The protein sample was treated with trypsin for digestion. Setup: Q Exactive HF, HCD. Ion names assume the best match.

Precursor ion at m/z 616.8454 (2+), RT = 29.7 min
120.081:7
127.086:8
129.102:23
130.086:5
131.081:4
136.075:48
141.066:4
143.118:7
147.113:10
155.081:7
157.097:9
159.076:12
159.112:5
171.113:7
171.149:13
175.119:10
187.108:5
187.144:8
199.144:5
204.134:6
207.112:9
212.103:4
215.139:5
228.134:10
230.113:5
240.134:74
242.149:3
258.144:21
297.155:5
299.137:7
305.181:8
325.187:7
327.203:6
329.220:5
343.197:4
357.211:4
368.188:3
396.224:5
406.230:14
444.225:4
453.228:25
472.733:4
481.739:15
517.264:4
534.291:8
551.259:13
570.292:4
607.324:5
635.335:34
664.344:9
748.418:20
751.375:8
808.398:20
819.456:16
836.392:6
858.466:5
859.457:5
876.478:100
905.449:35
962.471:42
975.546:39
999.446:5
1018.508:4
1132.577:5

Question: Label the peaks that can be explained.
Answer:
y9 876.478
b3-H2O 240.134
y10 975.546
y6 635.335
y1-H2O 129.102
b3 258.144
y7 748.418
y8 819.456
y4 406.230
int. VV-CO 171.149
b2 159.076
int. VGA 228.134
y1 147.113
int. VG 157.097
y5 534.291
int. IT-CO 187.144
y3 305.181
int. ITQ-H2O 325.187
y2 204.134
int. VVGA 327.203
y9-H2O 858.466
a4 329.220
y9-NH3 859.457
y2-NH3 187.108
int. VV 199.144
int. TQ 230.113
int. IT 215.139
y1-NH3 130.086
b5-H2O 396.224
a2 131.081
y5-NH3 517.264
int. TQ-H2O 212.103
int. ITQ 343.197
b4 357.211
b2-H2O 141.066
int. GAI 242.149

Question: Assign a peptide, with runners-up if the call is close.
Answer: ASVVGAITQTTGK, probability 0.99

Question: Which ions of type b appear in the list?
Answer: b2, b3 and b4.

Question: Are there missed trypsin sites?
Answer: No, none.

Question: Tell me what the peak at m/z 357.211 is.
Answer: At m/z 357.211: b4, corresponding to the first 4 residues (ASVV), charge 1+.